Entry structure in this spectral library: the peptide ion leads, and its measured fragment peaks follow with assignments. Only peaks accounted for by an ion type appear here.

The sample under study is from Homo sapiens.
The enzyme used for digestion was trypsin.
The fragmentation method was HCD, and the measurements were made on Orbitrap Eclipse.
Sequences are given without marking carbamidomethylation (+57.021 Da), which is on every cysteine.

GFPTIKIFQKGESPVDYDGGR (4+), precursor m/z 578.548
-----
120.080:40 (F immonium)
136.076:53 (Y immonium)
171.113:10 (internal-PT-CO)
175.119:8 (y1)
177.102:79 (a2)
181.097:9 (internal-PT-H2O)
199.108:12 (internal-PT)
205.097:15 (b2)
284.130:12 (y5^2)
289.162:57 (y3)
312.155:8 (internal-PVD)
387.165:9 (y4-NH3)
404.190:100 (y4)
439.706:7 (y8^2)
440.285:7 (internal-PTIK)
508.292:7 (b9-NH3^2)
567.255:59 (y5)
664.271:8 (y6-H2O)
682.282:84 (y6)
703.036:20 (y19^3)
717.396:10 (b13^2)
781.354:10 (y7)
806.458:7 (b15-H2O^2)
872.973:13 (b16^2)
873.471:20 (b16^2 iso1)
878.405:14 (y8)
965.447:7 (y9)
1151.500:8 (y11)
-----
Confidence in the match: 99%